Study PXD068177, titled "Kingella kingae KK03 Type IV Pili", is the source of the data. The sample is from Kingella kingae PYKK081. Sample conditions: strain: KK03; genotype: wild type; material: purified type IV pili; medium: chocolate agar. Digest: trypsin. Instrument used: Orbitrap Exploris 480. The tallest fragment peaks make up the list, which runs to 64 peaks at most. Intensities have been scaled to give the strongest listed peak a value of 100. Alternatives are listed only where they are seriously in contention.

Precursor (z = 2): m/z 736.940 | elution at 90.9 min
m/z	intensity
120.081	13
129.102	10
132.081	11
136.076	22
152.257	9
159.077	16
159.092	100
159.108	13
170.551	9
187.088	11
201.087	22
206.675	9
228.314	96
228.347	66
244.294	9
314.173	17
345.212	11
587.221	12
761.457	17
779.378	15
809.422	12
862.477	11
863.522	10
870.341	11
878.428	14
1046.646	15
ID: AELLALTPALYIGK (tentative)
Neutral mass: 1471.865 Da
Assigned peaks: y7 (761.457), b2 (201.087), b3 (314.173), y1-H2O (129.102), immonium Y (136.076)